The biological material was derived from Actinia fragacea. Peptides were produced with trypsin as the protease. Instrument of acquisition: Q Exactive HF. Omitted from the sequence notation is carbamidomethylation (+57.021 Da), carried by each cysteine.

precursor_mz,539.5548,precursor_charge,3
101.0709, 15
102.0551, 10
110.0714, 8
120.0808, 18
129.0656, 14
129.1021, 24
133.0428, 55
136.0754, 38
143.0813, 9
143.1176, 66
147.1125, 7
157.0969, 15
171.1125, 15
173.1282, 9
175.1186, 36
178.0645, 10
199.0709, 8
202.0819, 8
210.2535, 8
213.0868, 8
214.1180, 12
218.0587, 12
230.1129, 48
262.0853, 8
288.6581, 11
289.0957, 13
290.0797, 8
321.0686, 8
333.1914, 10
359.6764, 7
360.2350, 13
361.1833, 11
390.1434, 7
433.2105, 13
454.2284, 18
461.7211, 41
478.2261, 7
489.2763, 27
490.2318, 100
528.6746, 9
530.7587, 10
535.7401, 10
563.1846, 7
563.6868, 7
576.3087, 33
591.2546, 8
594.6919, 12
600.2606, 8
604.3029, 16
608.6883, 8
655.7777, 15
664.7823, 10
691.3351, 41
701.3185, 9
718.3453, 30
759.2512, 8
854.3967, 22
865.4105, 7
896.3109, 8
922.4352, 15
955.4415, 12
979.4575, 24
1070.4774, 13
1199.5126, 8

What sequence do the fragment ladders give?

For the precursor at m/z 539.5548 in charge state 3+, the neutral mass is 1615.643 Da.

We read the y series from the C-terminus, starting from water plus a proton (19.018):
y1 175.1186: +156.1008 = R
y3 360.2350: +185.1164 = possibly G + K (order not shown)
y4 489.2763: +129.0413 = E
y5 576.3087: +87.0324 = S
y6 691.3351: +115.0264 = D
y7 854.3967: +163.0616 = Y
y8 955.4415: +101.0448 = T
y9 1070.4774: +115.0359 = D
y10 1199.5126: +129.0352 = E
Gap from the last y ion to MH+: 417.14 = an unassigned stretch

b ions: N-terminus first, starting mass one proton (1.007):
b? 129.0656: +128.0583 = possibly Q, or A + G (order not shown)
b? 289.0957: +160.0301 = C(+57.02)

Given the precursor mass, the b ion at 289.0957 and the y ion at 1199.5126 break bonds that are 129.05 apart: E

The steps fix (128.0583 Da)CEEDTYDSE(185.1164 Da)R, where a mass stands for residues that they leave open.

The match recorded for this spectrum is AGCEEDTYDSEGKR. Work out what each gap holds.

AG accounts for the 128.0583 gap (calc. 128.059).
GK accounts for the 185.1164 gap (calc. 185.116).
Whole peptide: calculated 1615.642 Da, measured 1615.643.

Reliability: confident, 99%
Interpreted peaks:
a2	101.0709
Imm-E	102.0551
b2	129.0656
Imm-C(cam)	133.0428
Imm-Y	136.0754
y1	175.1186
y5 2+	288.6581
b3	289.0957
y3	360.2350
y8 2+	478.2261
y4	489.2763
y9 2+	535.7401
y5	576.3087
y10-H2O 2+	591.2546
y10 2+	600.2606
y11-H2O 2+	655.7777
y11 2+	664.7823
y6	691.3351
y7	854.3967
y8	955.4415
y9	1070.4774
y10	1199.5126
Further peaks fit a co-eluting peptide: VGGFNDKADR, 2+, precursor 539.77. Ions: b2 157.0969, b3 214.1180, b4 361.1833, y5 604.3029, b7 718.3453, y7 865.4105, y8 922.4352, y9 979.4575